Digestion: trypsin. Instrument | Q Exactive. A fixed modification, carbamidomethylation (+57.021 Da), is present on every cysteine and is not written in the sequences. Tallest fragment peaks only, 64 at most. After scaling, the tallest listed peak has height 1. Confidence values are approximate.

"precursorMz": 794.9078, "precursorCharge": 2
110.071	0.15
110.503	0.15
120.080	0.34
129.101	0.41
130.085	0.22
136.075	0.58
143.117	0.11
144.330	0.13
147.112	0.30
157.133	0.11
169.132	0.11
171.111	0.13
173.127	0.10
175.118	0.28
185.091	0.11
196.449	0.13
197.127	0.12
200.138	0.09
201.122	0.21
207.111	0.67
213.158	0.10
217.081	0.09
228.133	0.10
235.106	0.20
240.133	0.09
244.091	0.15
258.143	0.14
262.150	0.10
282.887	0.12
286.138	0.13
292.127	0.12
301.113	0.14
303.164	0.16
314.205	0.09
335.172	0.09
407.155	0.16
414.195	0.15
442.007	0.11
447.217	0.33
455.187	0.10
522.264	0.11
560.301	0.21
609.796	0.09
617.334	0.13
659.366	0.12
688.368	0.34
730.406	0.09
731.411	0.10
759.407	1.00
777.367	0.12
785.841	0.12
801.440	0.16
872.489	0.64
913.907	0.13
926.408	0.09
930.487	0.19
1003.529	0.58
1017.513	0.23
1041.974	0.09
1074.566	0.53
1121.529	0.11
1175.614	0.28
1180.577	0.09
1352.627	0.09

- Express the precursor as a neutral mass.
  1587.801 Da; that is (m/z − 1.00728) times 2.

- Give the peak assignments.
  y1 +R 175.118, y2 +S 262.150, y5 +NLQ 617.334, y6 +A 688.368, y7 +A 759.407, y8 +I 872.489, y9 +M 1003.529, y10 +A 1074.566, y11 +T 1175.614, b2 +LG 171.111, b3 +D 286.138, b4 +Q 414.195, a2 143.117, a3 258.143, int GDQ 301.113

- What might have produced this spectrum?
  LGDQTAMIAANLQSR 0.99

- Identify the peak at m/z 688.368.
  m/z 688.368 corresponds to y6, i.e. the last 6 residues (ANLQSR), charge 1+.

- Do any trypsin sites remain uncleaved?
  Missed sites: 0.

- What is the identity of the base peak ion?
  m/z: 759.407 | Ion: y7 | Description: the last 7 residues (AANLQSR), charge 1+

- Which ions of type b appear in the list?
  b2, b3 and b4.